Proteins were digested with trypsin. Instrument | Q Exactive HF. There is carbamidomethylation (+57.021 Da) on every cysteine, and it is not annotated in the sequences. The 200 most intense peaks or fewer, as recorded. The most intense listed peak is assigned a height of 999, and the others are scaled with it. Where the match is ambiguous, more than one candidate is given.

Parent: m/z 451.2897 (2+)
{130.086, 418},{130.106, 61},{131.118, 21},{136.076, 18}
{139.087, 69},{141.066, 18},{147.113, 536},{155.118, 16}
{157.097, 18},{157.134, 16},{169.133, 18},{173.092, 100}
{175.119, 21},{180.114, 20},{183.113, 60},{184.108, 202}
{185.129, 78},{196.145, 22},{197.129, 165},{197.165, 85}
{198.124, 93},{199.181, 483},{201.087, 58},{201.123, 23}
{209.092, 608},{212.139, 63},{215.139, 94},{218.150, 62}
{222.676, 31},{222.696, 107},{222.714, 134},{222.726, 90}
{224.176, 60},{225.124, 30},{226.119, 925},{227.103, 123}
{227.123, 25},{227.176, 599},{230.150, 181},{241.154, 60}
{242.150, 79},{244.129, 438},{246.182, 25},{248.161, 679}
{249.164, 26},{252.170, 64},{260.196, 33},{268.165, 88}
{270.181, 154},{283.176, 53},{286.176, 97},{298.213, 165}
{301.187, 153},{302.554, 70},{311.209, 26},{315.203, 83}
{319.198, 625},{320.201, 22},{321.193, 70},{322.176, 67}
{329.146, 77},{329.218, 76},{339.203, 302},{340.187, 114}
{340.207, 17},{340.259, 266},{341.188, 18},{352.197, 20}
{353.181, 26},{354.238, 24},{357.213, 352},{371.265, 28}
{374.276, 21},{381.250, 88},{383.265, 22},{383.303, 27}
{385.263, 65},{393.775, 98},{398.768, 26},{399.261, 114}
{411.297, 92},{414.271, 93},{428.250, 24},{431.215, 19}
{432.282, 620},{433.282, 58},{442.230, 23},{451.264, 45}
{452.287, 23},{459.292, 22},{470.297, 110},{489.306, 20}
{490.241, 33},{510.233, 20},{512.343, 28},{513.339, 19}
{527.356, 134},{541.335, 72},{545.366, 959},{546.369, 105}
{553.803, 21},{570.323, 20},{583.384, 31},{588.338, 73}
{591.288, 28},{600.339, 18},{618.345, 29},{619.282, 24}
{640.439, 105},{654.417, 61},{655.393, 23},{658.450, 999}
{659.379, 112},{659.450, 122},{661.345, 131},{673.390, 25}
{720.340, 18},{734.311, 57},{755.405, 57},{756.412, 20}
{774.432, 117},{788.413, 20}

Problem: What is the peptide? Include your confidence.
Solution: DKIILATK (0.99)

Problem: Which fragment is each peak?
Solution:
m/z 130.086: y1-17
m/z 147.113: y1
m/z 157.134: internal-LA-28
m/z 173.092: internal-AT
m/z 185.129: internal-LA
m/z 199.181: internal-II-28
m/z 226.119: b2-18
m/z 227.103: b2-17
m/z 227.123: b2-18 isotope
m/z 227.176: internal-II
m/z 230.150: y2-18
m/z 244.129: b2
m/z 248.161: y2
m/z 249.164: y2 isotope
m/z 268.165: internal-LAT-18
m/z 286.176: internal-LAT
m/z 298.213: internal-ILA
m/z 301.187: y3-18
m/z 319.198: y3
m/z 320.201: y3 isotope
m/z 329.218: a3
m/z 339.203: b3-18
m/z 340.187: b3-17
m/z 340.207: b3-18 isotope
m/z 340.259: internal-IIL
m/z 341.188: b3-17 isotope
m/z 357.213: b3
m/z 385.263: y7-17^2
m/z 393.775: y7^2
m/z 399.261: internal-ILAT
m/z 411.297: internal-IILA
m/z 414.271: y4-18
m/z 432.282: y4
m/z 433.282: y4 isotope
m/z 470.297: b4
m/z 527.356: y5-18
m/z 545.366: y5
m/z 546.369: y5 isotope
m/z 583.384: b5
m/z 640.439: y6-18
m/z 654.417: b6
m/z 658.450: y6
m/z 659.450: y6 isotope

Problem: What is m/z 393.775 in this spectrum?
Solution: It is y7^2 at m/z 393.775: the last 7 residues (KIILATK), charge 2+.

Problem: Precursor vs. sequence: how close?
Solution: The expected m/z is 451.2895, making the error +0.5 ppm.